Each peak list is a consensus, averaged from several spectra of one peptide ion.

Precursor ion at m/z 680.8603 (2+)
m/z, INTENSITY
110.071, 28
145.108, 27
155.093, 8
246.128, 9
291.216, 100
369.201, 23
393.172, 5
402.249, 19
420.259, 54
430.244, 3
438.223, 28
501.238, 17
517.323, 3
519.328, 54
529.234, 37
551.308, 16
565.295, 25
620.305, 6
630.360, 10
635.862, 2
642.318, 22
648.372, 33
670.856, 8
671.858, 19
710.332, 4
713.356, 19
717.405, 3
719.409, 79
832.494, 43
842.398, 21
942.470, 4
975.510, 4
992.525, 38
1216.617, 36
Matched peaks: y1 at 291.216, y2 at 420.259, y3 at 519.328, y4 at 648.372, y5 at 719.409, y6 at 832.494, y7 at 992.525, y8++ at 565.295, b2 at 369.201, b3 at 529.234, b4 at 642.318, b5 at 713.356, b6 at 842.398, y2-H2O at 402.249, y4-H2O at 630.360, a3 at 501.238, parent-H2O++ at 671.858, Imm-H at 110.071, tag ion at 145.108
Interpretation: (itraq4)-SHC(cam)IAEVEK(itraq4), probability 0.99
PTMs: an iTRAQ 4-plex tag on the N-terminus, carbamidomethylation on C3 and an iTRAQ 4-plex tag on K9; Chemical formula: C52[13C]6H97N15[15N]2O18S; Calculated monoisotopic mass: 1359.7060 Da; Share of listed intensity explained: 83%; Stretches of unproven order: none

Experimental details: The analysed material came from Plasmodium falciparum. The technique used to fragment the peptides was HCD.